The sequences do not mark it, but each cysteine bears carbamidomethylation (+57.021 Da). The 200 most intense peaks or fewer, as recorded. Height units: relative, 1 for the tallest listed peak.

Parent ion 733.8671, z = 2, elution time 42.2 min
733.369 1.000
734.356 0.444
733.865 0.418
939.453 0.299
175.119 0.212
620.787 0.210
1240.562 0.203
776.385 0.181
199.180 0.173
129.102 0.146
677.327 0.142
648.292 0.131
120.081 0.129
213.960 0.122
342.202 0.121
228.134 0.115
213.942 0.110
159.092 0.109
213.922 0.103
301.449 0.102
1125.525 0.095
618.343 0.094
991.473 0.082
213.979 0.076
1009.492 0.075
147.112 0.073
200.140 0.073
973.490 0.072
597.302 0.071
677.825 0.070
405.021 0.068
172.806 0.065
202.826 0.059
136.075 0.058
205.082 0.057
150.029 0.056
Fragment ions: 136.08 Y immonium; 159.09 W immonium; 175.12 y1; 199.18 a2; 342.20 b3; 620.79 y9^2; 648.29 y5; 677.33 y10^2; 677.83 y10^2 13C; 733.87 precursor^2; 776.39 y6; 939.45 y7; 1125.53 y8; 1240.56 y9
Possible sequences:
1. ILDWYKENTER, very strong, 99%
Modifications: none | Chemical formula: C66H99N17O21 | Calculated mass: 1465.7201 Da | Matched intensity: 43% | Backbone bonds with an ion: 7 of 10 | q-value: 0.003 | Taxon: Danio rerio | Stretches of unproven order: E7-E10

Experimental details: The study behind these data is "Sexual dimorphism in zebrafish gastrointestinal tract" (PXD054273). The specimen is from Danio rerio. Protease: trypsin. MS2 spectra: HCD, acquired on Q Exactive HF.